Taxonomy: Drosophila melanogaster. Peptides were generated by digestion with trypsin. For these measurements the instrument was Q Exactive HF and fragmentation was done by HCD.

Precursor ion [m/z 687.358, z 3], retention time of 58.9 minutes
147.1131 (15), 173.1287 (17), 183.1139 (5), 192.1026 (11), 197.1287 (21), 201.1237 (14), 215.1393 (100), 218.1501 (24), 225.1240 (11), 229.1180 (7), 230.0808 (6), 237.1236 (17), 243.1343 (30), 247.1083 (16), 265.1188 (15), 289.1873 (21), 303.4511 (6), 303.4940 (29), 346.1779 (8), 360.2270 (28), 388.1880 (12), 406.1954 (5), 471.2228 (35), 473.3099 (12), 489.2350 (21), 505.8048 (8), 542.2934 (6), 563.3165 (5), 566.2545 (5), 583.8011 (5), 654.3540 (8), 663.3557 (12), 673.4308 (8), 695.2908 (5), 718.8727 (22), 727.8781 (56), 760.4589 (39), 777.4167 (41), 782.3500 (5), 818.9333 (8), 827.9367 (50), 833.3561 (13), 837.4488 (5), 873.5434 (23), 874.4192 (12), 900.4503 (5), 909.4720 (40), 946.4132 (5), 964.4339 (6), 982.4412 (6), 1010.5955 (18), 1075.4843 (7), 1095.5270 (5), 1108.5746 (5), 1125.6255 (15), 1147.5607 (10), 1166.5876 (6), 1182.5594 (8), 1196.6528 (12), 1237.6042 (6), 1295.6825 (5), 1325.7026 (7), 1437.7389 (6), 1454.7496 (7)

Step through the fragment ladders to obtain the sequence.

The precursor m/z of 687.358 at charge 3+ translates to a neutral mass of 2059.052 Da.

y-ion ladder, read starting at the C-terminus, from H2O plus a proton (19.018):
y1 147.1131: +128.0953 = K
y2 218.1501: +71.0370 = A
y3 289.1873: +71.0372 = A
y4 360.2270: +71.0397 = A
y5 473.3099: +113.0829 = L/I
y7 673.4308: +200.1209 = tentatively L/I + S, or T + V, order unknown
y8 760.4589: +87.0281 = S
y9 873.5434: +113.0845 = L/I
y10 1010.5955: +137.0521 = H
y11 1125.6255: +115.0300 = D
y12 1196.6528: +71.0273 = A
y13 1325.7026: +129.0498 = E
y14 1454.7496: +129.0470 = E
Taking the last y ion from MH+ leaves 605.31 = residues left unassigned

In the b series, reading runs from the N-terminus and begins at a proton (1.007):
b2 243.1343: +242.1270 = tentatively E + L/I, or K + N, order unknown
b3 406.1954: +163.0611 = Y

Given the precursor mass, the b ion at 406.1954 and the y ion at 1454.7496 break bonds that are 200.12 apart: tentatively L/I + S, or T + V, order unknown

Together the steps give [242.1270 Da]Y[200.12 Da]EEADHLS[200.1209 Da]LAAAK, with each open stretch written as its mass. Read L as L or I.

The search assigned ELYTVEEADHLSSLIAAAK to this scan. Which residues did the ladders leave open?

242.1270 = EL (calculated 242.127)
200.12 = TV (calculated 200.116)
200.1209 = SL (calculated 200.116)
Peptide mass: 2059.047 Da (calculated).

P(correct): 99%
Assigned peaks: 147.1131 (y(1)); 218.1501 (y(2)); 289.1873 (y(3)); 360.2270 (y(4)); 473.3099 (y(5)); 673.4308 (y(7)); 760.4589 (y(8)); 873.5434 (y(9)); 1010.5955 (y(10)); 505.8048 (y(10)(2+)); 1125.6255 (y(11)); 563.3165 (y(11)(2+)); 1196.6528 (y(12)); 1325.7026 (y(13)); 663.3557 (y(13)(2+)); 1454.7496 (y(14)); 727.8781 (y(14)(2+)); 777.4167 (y(15)(2+)); 827.9367 (y(16)(2+)); 909.4720 (y(17)(2+)); 243.1343 (b(2)); 406.1954 (b(3)); 201.1237 (y(2)-NH3); 654.3540 (y(13)-H2O(2+)); 1437.7389 (y(14)-NH3); 718.8727 (y(14)-H2O(2+)); 818.9333 (y(16)-H2O(2+)); 900.4503 (y(17)-H2O(2+)); 225.1240 (b(2)-H2O); 388.1880 (b(3)-H2O); 489.2350 (b(4)-H2O); 215.1393 (a(2)); 229.1180 (VE internal); 237.1236 (YT-CO internal); 247.1083 (YT-H2O internal); 265.1188 (YT internal)